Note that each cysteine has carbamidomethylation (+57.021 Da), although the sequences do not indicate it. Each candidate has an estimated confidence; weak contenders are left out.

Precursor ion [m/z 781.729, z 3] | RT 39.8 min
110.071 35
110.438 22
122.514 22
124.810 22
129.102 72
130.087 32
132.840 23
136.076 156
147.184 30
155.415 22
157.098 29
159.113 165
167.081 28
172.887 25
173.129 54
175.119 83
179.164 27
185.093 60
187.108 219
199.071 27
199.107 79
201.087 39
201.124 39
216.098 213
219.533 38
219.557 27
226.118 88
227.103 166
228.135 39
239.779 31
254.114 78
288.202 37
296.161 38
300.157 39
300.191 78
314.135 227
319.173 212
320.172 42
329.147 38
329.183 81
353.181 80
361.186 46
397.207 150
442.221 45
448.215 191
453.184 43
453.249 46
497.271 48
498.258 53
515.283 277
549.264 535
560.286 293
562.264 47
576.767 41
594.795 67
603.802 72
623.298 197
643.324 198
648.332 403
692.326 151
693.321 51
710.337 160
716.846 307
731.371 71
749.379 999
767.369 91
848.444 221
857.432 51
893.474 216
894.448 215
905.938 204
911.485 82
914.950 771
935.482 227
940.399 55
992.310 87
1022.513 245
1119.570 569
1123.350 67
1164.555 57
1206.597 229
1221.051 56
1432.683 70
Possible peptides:
1. SVLNTPPTTPESPSSVTVTEGSR (99%)
Modified residues: none
Organism: Homo sapiens
Measured neutral mass: 2342.165 Da
Stretches of unproven order: S1-V2, N4-T5, P6-T8, P10-E11, G21-S22
Marked peaks: y7 (749.379); y18 2+ (914.950); y11 (1119.570); y5 (549.264); y6 (648.332); y14 2+ (716.846); y11 2+ (560.286); b5 (515.283); y10 (1022.513); y12 (1206.597); internal PES (314.135); y9 (935.482); y8 (848.444); b2 (187.108); b9-H2O (893.474); y4-NH3 2+ (216.098); y3 (319.173); y18-H2O 2+ (905.938); y4 (448.215); internal PE (227.103); a2 (159.113); b4-NH3 (397.207); y15 2+ (767.369); y1 (175.119); b9 (911.485); internal LNT (329.183); internal TP (199.107); b3 (300.191); y12 2+ (603.802); y7-H2O (731.371); y14 (1432.683); y12-H2O 2+ (594.795); internal SP (185.093); internal VT-CO (173.129); b5-NH3 (498.258); b5-H2O (497.271); internal PTT (300.157); internal LN (228.135); internal VT (201.124); internal TPP (296.161); internal SP-CO (157.098); internal SP-H2O (167.081)

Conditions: The sample was obtained from Homo sapiens. The spectra were recorded with HCD fragmentation.